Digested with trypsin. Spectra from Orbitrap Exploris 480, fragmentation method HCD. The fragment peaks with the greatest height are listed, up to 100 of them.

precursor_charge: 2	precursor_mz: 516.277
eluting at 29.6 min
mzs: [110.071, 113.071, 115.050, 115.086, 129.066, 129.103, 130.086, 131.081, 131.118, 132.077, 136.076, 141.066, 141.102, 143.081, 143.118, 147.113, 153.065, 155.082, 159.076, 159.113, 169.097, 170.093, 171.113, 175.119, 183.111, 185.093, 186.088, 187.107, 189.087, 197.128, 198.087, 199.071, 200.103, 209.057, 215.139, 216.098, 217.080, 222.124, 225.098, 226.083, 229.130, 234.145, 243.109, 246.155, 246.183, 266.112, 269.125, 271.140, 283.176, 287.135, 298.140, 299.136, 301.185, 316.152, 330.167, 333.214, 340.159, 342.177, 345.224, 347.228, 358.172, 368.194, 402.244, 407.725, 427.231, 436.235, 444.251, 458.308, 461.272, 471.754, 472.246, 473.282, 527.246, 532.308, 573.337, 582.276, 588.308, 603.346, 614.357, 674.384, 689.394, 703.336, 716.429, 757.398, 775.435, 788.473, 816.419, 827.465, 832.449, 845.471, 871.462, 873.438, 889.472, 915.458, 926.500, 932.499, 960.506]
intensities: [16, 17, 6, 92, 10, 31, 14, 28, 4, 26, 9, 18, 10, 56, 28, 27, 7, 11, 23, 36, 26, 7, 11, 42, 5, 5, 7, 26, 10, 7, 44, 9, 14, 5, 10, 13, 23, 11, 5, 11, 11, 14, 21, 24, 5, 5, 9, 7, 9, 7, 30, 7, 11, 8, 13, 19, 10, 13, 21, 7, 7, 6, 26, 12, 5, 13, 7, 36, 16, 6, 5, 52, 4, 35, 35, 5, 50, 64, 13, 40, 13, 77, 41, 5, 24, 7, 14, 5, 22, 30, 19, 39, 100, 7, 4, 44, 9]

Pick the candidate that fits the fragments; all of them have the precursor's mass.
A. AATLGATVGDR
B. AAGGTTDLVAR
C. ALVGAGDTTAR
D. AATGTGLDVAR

Pick B, AAGGTTDLVAR. b and y ions matched in the spectrum: 4 for A, 13 for B, 3 for C and 7 for D.

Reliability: 0.99
Explained peaks: y9 at 889.472 | a2 at 115.086 | b2 at 143.081 | GGT-H2O internal at 198.087 | y1 at 175.119 | y6 at 674.384 | y4 at 458.308 | y5 at 573.337 | y7 at 775.435 | y2 at 246.155 | y8 at 832.449 | y3 at 345.224 | y9-H2O at 871.462 | b3 at 200.103 | y9-H2O 2+ at 436.235 | TDL internal at 330.167 | GGT internal at 216.098 | y8-H2O 2+ at 407.725 | y2-NH3 at 229.130 | b5-H2O at 340.159 | y10 at 960.506 | b5 at 358.172 | AGGT internal at 287.135 | AGG internal at 186.088 | y10-H2O 2+ at 471.754 | y10-NH3 2+ at 472.246